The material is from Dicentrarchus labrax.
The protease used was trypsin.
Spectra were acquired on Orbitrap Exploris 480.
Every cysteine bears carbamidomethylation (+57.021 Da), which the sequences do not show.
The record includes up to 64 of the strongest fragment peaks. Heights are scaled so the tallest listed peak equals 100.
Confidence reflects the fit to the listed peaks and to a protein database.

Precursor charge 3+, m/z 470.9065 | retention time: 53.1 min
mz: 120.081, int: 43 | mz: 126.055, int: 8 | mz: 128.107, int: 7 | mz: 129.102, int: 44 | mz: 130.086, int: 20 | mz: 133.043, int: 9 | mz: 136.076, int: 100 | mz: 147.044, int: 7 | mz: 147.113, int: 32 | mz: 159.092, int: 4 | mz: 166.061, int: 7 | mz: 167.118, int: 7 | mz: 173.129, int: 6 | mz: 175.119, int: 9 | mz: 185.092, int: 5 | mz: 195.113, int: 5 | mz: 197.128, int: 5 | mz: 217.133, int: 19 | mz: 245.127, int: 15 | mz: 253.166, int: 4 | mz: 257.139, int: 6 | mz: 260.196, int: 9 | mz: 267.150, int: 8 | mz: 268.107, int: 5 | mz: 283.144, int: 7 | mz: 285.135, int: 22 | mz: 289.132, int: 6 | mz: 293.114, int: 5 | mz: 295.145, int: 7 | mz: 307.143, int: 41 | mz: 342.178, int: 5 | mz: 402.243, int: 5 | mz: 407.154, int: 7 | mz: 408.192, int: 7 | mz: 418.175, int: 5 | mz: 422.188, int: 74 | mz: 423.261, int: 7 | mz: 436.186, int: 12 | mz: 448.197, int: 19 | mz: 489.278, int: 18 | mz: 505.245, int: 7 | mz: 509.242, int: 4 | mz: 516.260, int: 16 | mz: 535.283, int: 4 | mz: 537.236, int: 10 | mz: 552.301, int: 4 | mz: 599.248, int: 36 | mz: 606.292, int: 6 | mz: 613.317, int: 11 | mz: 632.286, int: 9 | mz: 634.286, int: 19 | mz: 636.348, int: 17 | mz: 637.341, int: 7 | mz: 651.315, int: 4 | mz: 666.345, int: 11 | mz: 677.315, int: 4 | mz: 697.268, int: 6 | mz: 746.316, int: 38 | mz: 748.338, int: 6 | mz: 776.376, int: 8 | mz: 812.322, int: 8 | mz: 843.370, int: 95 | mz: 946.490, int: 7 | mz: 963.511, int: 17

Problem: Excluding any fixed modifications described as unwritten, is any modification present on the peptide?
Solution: No reportable modification.

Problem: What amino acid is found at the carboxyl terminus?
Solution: K, lysine.

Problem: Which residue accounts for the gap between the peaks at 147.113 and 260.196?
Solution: Between the peaks lies a gap of 113.083, matching leucine or isoleucine (L/I), for which the residue mass is 113.084.

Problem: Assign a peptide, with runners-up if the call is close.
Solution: YFHPSINEYLK 0.99

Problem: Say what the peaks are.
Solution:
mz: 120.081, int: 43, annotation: immonium F | mz: 126.055, int: 8, annotation: ? | mz: 128.107, int: 7, annotation: ? | mz: 129.102, int: 44, annotation: y1-18 | mz: 130.086, int: 20, annotation: y1-17 | mz: 133.043, int: 9, annotation: ? | mz: 136.076, int: 100, annotation: immonium Y | mz: 147.044, int: 7, annotation: ? | mz: 147.113, int: 32, annotation: y1 | mz: 159.092, int: 4, annotation: ? | mz: 166.061, int: 7, annotation: ? | mz: 167.118, int: 7, annotation: ? | mz: 173.129, int: 6, annotation: ? | mz: 175.119, int: 9, annotation: ? | mz: 185.092, int: 5, annotation: ? | mz: 195.113, int: 5, annotation: ? | mz: 197.128, int: 5, annotation: ? | mz: 217.133, int: 19, annotation: ? | mz: 245.127, int: 15, annotation: ? | mz: 253.166, int: 4, annotation: ? | mz: 257.139, int: 6, annotation: ? | mz: 260.196, int: 9, annotation: y2 | mz: 267.150, int: 8, annotation: ? | mz: 268.107, int: 5, annotation: ? | mz: 283.144, int: 7, annotation: a2 | mz: 285.135, int: 22, annotation: ? | mz: 289.132, int: 6, annotation: ? | mz: 293.114, int: 5, annotation: ? | mz: 295.145, int: 7, annotation: ? | mz: 307.143, int: 41, annotation: ? | mz: 342.178, int: 5, annotation: ? | mz: 402.243, int: 5, annotation: ? | mz: 407.154, int: 7, annotation: internal NEY | mz: 408.192, int: 7, annotation: ? | mz: 418.175, int: 5, annotation: ? | mz: 422.188, int: 74, annotation: ? | mz: 423.261, int: 7, annotation: y3 | mz: 436.186, int: 12, annotation: ? | mz: 448.197, int: 19, annotation: b3 | mz: 489.278, int: 18, annotation: ? | mz: 505.245, int: 7, annotation: ? | mz: 509.242, int: 4, annotation: ? | mz: 516.260, int: 16, annotation: ? | mz: 535.283, int: 4, annotation: ? | mz: 537.236, int: 10, annotation: ? | mz: 552.301, int: 4, annotation: y4 | mz: 599.248, int: 36, annotation: ? | mz: 606.292, int: 6, annotation: ? | mz: 613.317, int: 11, annotation: ? | mz: 632.286, int: 9, annotation: b5 | mz: 634.286, int: 19, annotation: ? | mz: 636.348, int: 17, annotation: ? | mz: 637.341, int: 7, annotation: ? | mz: 651.315, int: 4, annotation: ? | mz: 666.345, int: 11, annotation: y5 | mz: 677.315, int: 4, annotation: ? | mz: 697.268, int: 6, annotation: ? | mz: 746.316, int: 38, annotation: ? | mz: 748.338, int: 6, annotation: ? | mz: 776.376, int: 8, annotation: ? | mz: 812.322, int: 8, annotation: ? | mz: 843.370, int: 95, annotation: ? | mz: 946.490, int: 7, annotation: y8-17 | mz: 963.511, int: 17, annotation: y8
Likely interfering peptide: MRLDPYFSQVR (3+), giving y1 175.119, y3 402.243, y4 489.278, b4 516.260, y5 636.348, b6 776.376